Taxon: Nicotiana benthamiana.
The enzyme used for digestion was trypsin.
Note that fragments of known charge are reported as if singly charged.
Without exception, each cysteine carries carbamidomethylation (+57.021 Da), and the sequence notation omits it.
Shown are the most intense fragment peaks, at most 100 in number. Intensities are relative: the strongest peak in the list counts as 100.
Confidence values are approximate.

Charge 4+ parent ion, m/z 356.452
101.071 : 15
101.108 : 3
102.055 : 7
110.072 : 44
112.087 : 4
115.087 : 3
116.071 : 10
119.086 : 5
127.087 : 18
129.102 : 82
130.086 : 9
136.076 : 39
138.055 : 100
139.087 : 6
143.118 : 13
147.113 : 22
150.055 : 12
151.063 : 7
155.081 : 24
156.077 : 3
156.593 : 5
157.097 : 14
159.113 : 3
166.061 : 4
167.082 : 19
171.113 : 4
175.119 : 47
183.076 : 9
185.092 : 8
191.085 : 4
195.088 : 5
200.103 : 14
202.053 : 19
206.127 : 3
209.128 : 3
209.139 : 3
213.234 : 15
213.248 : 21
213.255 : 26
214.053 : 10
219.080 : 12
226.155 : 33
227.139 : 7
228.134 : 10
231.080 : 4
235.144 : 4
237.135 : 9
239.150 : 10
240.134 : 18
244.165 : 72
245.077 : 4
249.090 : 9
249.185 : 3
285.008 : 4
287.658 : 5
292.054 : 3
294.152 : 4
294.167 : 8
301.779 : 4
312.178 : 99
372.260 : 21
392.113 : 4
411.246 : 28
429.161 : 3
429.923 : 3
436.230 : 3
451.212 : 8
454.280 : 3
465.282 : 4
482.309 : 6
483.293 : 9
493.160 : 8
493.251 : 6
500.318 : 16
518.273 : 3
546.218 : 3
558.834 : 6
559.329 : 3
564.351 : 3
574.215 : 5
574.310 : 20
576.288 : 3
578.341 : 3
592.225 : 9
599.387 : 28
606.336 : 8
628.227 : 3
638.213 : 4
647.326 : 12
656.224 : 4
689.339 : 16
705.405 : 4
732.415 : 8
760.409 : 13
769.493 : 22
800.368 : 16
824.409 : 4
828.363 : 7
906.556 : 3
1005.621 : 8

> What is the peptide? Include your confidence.
AM[Oxidation]AQVHGIVQKPK
ID confidence: 99%

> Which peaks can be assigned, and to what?
147.113 [y_1]; 244.165 [y_2]; 372.260 [y_3]; 500.318 [y_4]; 599.387 [y_5]; 769.493 [y_7]; 906.556 [y_8]; 1005.621 [y_9]; 219.080 [b_2]; 824.409 [b_8]; 129.102 [y_1-H2O]; 130.086 [y_1-NH3]; 226.155 [y_2-H2O]; 227.139 [y_2-NH3]; 482.309 [y_4-H2O]; 483.293 [y_4-NH3]; 558.834 [y_10-NH3²⁺]; 155.081 [b_2-CH4SO]; 647.326 [b_7-CH4SO]; 760.409 [b_8-CH4SO]; 191.085 [a_2]; 436.230 [int. AQVH]; 101.071 [imm(Q)]; 101.108 [imm(K)]; 110.072 [imm(H)]

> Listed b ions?
b2 and b8.

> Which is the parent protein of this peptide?
Uncharacterized protein LOC104238483 (LOC104238483, A0A1U7XW28, Nicotiana sylvestris), residues 239 to 251; it is shared, with other genes numbering 1.